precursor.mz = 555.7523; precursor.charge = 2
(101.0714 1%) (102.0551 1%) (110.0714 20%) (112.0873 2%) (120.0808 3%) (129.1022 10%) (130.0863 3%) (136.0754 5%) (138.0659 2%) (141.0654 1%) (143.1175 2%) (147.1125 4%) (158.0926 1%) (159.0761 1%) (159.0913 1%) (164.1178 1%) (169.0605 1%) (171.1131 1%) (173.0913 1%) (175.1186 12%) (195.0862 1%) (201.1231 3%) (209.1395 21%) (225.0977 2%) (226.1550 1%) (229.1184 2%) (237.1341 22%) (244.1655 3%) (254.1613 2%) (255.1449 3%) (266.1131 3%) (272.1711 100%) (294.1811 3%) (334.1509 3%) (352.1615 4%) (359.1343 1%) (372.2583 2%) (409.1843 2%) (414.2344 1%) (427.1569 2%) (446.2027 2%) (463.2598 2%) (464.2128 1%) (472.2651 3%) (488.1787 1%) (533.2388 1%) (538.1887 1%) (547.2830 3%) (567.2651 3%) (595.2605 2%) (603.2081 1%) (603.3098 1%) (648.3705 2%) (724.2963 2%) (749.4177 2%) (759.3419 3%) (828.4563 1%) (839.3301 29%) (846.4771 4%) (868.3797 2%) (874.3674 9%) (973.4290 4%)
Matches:
- HVDGWEDPR	confident
Chemical formula: C48H67N15O16; Theoretical neutral mass: 1109.4890 Da; Precursor mass error: +0.9 ppm; Intensity explained: 74%; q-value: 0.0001
Assignments:
(101.0714 1%)(?) (102.0551 1%)(immonium E) (110.0714 20%)(immonium H) (112.0873 2%)(immonium R-17) (120.0808 3%)(?) (129.1022 10%)(?) (130.0863 3%)(?) (136.0754 5%)(?) (138.0659 2%)(?) (141.0654 1%)(?) (143.1175 2%)(?) (147.1125 4%)(?) (158.0926 1%)(y1-17) (159.0761 1%)(?) (159.0913 1%)(immonium W) (164.1178 1%)(?) (169.0605 1%)(?) (171.1131 1%)(?) (173.0913 1%)(?) (175.1186 12%)(y1) (195.0862 1%)(?) (201.1231 3%)(?) (209.1395 21%)(a2) (225.0977 2%)(?) (226.1550 1%)(?) (229.1184 2%)(?) (237.1341 22%)(b2) (244.1655 3%)(?) (254.1613 2%)(y2-18) (255.1449 3%)(y2-17) (266.1131 3%)(?) (272.1711 100%)(y2) (294.1811 3%)(?) (334.1509 3%)(b3-18) (352.1615 4%)(b3) (359.1343 1%)(int DGW) (372.2583 2%)(?) (409.1843 2%)(b4) (414.2344 1%)(?) (427.1569 2%)(?) (446.2027 2%)(?) (463.2598 2%)(?) (464.2128 1%)(?) (472.2651 3%)(?) (488.1787 1%)(int DGWE) (533.2388 1%)(?) (538.1887 1%)(?) (547.2830 3%)(?) (567.2651 3%)(a5) (595.2605 2%)(b5) (603.2081 1%)(?) (603.3098 1%)(?) (648.3705 2%)(?) (724.2963 2%)(b6) (749.4177 2%)(?) (759.3419 3%)(y6) (828.4563 1%)(?) (839.3301 29%)(b7) (846.4771 4%)(?) (868.3797 2%)(?) (874.3674 9%)(y7) (973.4290 4%)(y8)

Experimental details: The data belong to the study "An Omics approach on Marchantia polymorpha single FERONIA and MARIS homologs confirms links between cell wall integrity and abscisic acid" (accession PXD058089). Species sampled: Marchantia polymorpha. Sample conditions: run type: fraction series; material: thallus with rhizoids; pooled conditions: Tak-1, Tak-2, Mpfer-1, Mpmri-1; extract: strong cation exchange fractionation; fraction: SCX fraction 7. Digestion: trypsin. Acquisition: HCD on Q Exactive Plus.